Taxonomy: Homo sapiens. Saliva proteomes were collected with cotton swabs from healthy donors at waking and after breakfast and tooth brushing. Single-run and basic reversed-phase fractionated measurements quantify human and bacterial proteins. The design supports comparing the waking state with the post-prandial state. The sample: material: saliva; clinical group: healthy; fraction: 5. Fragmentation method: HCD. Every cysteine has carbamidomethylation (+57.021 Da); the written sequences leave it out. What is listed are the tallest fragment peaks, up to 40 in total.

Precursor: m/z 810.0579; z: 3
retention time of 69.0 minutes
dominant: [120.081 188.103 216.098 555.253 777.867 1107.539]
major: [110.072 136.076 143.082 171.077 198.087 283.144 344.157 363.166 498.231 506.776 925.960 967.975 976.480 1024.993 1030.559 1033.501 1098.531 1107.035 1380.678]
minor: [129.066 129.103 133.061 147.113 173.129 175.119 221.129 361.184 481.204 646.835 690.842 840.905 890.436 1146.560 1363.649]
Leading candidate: NTFNTAVYHPHGLNHGLGPGPGGN, 99%
Modifications: none | Formula: C107H154N34O32 | Calculated monoisotopic mass: 2427.1468 Da | Bond coverage: 12 of 23 | Protein: Mucin-21 (MUC21, Q5SSG8) | Protein positions: 510-533 | Species: Homo sapiens | Neutral mass: 2427.152 Da
Explained peaks: {"110.072": "Imm-H", "120.081": "Imm-F", "133.061": "y1", "136.076": "Imm-Y", "188.103": "a2", "198.087": "b2-H2O", "216.098": "b2", "344.157": "y4", "363.166": "b3", "481.204": "y6-NH3", "498.231": "y6", "555.253": "y7", "690.842": "y15++", "840.905": "y17++", "890.436": "y18++", "925.960": "y19++", "967.975": "y20-NH3++", "976.480": "y20++", "1024.993": "y21-NH3++", "1033.501": "y21++", "1098.531": "y22-NH3++", "1107.035": "y22++", "1107.539": "y22++ iso1", "1146.560": "y13", "1363.649": "y15-NH3", "1380.678": "y15"}